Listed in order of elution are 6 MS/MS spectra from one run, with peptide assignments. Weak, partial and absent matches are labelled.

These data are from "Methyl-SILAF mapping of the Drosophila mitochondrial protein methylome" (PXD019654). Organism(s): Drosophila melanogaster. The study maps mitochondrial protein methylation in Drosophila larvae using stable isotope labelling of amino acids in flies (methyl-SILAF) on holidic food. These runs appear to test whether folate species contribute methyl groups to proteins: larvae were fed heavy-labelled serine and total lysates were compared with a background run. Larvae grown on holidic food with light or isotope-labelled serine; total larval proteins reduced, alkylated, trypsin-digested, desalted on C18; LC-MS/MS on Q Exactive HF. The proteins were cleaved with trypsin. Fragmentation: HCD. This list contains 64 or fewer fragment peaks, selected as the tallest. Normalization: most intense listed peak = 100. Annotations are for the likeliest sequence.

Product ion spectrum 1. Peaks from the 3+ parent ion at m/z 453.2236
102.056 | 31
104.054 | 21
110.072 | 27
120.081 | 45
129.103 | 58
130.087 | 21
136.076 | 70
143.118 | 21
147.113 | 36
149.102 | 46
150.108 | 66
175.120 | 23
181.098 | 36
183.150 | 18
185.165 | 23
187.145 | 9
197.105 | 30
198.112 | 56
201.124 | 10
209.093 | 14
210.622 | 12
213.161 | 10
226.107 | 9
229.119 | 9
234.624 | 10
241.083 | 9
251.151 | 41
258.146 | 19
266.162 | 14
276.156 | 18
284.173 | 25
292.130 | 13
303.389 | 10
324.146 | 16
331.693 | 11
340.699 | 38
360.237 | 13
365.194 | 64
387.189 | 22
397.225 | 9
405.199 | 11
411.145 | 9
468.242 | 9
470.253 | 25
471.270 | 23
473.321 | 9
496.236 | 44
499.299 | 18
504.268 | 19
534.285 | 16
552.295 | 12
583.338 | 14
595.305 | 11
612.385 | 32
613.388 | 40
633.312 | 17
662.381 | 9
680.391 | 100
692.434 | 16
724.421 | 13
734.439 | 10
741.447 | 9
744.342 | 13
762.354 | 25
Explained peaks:
y_1 147.113
y_2 276.156
y_3 405.199
y_4 504.268
y_5 633.312
y_6 762.354
b_2 251.151
b_3 365.194
b_4 496.236
b_5 595.305
y_1-H2O 129.103
y_1-NH3 130.087
y_2-H2O 258.146
y_3-H2O 387.189
y_6-H2O 744.342
a_4 468.242
immonium E 102.056
immonium M 104.054
immonium H 110.072
Matches:
  IHNMVEEVEEK picked at isotope +1 [99%]
Explained intensity: 33%
Order taken from the database: I1-H2

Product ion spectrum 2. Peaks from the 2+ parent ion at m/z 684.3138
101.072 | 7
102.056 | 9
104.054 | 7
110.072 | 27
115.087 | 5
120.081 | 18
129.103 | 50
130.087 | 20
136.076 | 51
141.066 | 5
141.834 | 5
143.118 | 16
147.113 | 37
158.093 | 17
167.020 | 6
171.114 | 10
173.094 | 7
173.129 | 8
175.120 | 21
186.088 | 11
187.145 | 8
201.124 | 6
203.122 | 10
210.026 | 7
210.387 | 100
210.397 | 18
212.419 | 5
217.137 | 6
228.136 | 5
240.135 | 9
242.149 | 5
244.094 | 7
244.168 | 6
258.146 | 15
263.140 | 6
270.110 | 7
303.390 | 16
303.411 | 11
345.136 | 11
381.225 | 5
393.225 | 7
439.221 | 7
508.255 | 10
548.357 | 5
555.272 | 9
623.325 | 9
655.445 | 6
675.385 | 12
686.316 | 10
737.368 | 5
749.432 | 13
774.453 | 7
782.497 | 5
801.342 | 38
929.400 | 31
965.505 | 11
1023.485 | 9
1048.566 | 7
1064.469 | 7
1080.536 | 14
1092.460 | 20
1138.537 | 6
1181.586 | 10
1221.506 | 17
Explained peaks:
y_1 147.113
y_3 439.221
y_8 1023.485
b_2 345.136
b_4 555.272
b_5 686.316
b_6 801.342
b_7 929.400
b_8 1092.460
b_9 1221.506
y_1-H2O 129.103
y_1-NH3 130.087
y_2-H2O 258.146
a_8 1064.469
immonium Q 101.072
immonium E 102.056
immonium M 104.054
immonium Y 136.076
Matches:
  [+27.9949]-C[+57.0215]RPLMDQYEK [80%]
  another sequence or form [20%]

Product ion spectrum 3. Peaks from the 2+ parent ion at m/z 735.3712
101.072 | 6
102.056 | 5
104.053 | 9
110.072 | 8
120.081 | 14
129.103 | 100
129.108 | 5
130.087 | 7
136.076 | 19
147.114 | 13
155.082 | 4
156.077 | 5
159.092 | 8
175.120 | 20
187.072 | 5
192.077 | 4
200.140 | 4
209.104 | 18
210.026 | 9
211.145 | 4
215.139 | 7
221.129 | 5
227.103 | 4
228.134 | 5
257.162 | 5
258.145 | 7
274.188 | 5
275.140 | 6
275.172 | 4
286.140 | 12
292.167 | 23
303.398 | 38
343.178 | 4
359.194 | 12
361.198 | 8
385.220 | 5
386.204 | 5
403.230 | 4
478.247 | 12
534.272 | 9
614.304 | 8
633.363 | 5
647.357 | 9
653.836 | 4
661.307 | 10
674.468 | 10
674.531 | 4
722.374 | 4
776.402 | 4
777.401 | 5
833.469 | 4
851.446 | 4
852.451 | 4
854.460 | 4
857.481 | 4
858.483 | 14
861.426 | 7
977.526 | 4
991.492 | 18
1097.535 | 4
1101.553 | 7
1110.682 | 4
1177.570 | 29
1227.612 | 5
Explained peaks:
y_1 147.114
y_2 275.172
y_3 403.230
y_4 534.272
y_5 647.357
y_6 776.402
y_8 991.492
y_9 1177.570
b_2 292.167
b_3 478.247
y_1-H2O 129.103
y_1-NH3 130.087
y_2-H2O 257.162
y_2-NH3 258.145
y_3-H2O 385.220
y_3-NH3 386.204
b_2-NH3 275.140
immonium Q 101.072
immonium E 102.056
immonium M 104.053
immonium Y 136.076
immonium W 159.092
y_6 iso1 777.401
Matches:
  YKWSQEIMQQK picked at isotope +1 [99%]
Explained intensity: 50%
Order taken from the database: Y1-K2, S4-Q5

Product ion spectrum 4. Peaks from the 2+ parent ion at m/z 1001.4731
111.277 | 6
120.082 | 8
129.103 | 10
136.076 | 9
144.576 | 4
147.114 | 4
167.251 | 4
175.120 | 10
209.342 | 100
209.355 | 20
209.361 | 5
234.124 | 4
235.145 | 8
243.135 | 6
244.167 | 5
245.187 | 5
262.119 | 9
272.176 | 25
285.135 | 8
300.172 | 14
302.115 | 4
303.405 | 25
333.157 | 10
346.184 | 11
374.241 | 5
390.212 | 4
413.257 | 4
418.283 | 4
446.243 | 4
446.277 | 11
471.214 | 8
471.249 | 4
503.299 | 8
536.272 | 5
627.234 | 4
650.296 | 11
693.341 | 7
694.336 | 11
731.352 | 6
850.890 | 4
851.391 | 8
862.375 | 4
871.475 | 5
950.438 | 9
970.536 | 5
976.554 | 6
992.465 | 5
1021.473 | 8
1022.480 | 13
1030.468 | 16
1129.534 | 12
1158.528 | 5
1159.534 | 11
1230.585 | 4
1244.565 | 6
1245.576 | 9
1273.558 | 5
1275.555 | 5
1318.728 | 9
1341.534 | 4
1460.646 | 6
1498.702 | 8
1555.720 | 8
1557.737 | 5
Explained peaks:
y_1 175.120
y_4 346.184
y_7 693.341
y_10 950.438
y_11 1021.473
y_12 1158.528
y_13 1273.558
y_17 2+ 850.890
b_2 300.172
b_3 413.257
y_9-NH3 862.375
a_2 272.176
immonium F 120.082
y_17 2+ iso1 851.391
y_11 iso1 1022.480
y_12 iso1 1159.534
Matches:
  WILEGQDHAAADFAEGGGR picked at isotope +2 [99%]
Explained intensity: 25%
Order taken from the database: W1-I2, E4-Q6, A10-D12, F13-E15

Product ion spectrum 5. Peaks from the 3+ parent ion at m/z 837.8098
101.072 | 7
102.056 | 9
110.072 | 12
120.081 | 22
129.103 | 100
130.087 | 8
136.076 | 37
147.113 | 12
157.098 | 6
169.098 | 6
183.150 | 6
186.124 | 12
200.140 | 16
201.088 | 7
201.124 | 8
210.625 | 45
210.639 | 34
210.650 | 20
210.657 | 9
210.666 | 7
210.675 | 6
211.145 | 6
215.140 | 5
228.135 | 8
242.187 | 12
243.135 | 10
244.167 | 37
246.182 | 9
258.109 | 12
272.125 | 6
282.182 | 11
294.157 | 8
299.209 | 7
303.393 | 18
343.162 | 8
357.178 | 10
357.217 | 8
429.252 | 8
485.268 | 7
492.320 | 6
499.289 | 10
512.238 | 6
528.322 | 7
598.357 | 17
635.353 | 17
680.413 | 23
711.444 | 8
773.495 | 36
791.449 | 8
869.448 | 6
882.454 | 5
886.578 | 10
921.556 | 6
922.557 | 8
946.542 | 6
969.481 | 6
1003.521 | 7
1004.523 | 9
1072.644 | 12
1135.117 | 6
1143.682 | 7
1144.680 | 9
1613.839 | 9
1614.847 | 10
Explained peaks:
y_1 147.113
y_2 246.182
y_4 492.320
y_5 2+ 282.182
y_7 773.495
y_8 886.578
y_10 1072.644
y_11 1143.682
y_15 1613.839
b_2 242.187
b_3 357.217
b_5 499.289
b_6 598.357
b_7 711.444
y_1-H2O 129.103
y_1-NH3 130.087
int. DAA 258.109
int. IGK 299.209
int. DAAV 357.178
int. PLAF 429.252
int. PLAFV 528.322
immonium E 102.056
immonium F 120.081
y_11 iso1 1144.680
y_15 iso1 1614.847
Matches:
  IKDAAVIGKPDEEAGELPLAFVVK picked at isotope +2 [99%]
Explained intensity: 44%
Order taken from the database: I1-K2, G8-K9, P10-E13, G15-E16, P18-L19, F21-V22

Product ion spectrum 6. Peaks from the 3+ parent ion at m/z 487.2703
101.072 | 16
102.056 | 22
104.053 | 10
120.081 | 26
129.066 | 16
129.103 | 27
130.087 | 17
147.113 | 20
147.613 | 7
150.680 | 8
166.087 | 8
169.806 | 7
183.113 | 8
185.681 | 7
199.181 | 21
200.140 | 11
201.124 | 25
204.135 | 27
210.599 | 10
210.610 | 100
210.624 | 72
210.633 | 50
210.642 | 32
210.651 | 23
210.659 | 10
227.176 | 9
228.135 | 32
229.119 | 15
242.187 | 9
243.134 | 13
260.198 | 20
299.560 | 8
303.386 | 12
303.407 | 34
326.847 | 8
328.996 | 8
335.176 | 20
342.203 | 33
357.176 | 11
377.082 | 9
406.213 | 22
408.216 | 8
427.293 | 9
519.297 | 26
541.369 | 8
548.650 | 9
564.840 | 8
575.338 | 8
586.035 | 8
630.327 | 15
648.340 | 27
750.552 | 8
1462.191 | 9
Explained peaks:
y_1 147.113
y_2 204.135
y_3 335.176
y_4 406.213
y_5 519.297
y_6 648.340
b_2 227.176
b_3 342.203
y_1-H2O 129.103
y_1-NH3 130.087
y_6-H2O 630.327
a_2 199.181
int. IEN 357.176
immonium E 102.056
immonium M 104.053
Matches:
  ILDIENIELAMGK picked at isotope +1 [99%]
Explained intensity: 31%
Order taken from the database: I4-I7